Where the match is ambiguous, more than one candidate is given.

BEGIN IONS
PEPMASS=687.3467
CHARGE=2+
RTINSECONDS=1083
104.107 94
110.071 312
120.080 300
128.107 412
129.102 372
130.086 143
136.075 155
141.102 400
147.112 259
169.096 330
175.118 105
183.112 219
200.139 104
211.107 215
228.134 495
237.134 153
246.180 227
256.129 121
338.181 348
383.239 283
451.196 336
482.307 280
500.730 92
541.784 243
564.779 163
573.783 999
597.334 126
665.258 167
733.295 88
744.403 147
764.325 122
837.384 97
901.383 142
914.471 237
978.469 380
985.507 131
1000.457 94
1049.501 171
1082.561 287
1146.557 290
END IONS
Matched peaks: immonium H at 110.071, immonium F at 120.080, y1-H2O at 129.102, y1-NH3 at 130.086, internal PA-CO at 141.102, y1 at 147.112, internal PA at 169.096, a2 at 200.139, b2-NH3 at 211.107, b2 at 228.134, internal VH at 237.134, y2 at 246.180, internal PAS at 256.129, y3 at 383.239, y4 at 482.307, y10-CH4SO²⁺ at 541.784, y10-H2O²⁺ at 564.779, y10²⁺ at 573.783, y5 at 597.334, internal PASM(+15.99)FD at 665.258, y6 at 744.403, y8-CH4SO at 914.471, y8 at 978.469, y9-CH4SO at 985.507, y9 at 1049.501, y10-CH4SO at 1082.561, y10 at 1146.557
Proposed peptide: INPASM(+15.99)FDVHVK
P(correct): 0.95
Mods: oxidation on M6 | Chemical formula: C61H96N16O18S | Precursor mass error: -1.5 ppm | Explained intensity: 76% | From protein: Glycogen phosphorylase, brain form (Pygb, Q8CI94) | Protein positions: 558-569 | Protein's organism: Mus musculus

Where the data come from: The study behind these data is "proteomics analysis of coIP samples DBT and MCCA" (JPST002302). The biological material was derived from Mus musculus. The sample: genotype: wild type; treatment: anti-MCCA antibody pull-down. Proteins were digested with trypsin. Instrument: Q Exactive, HCD.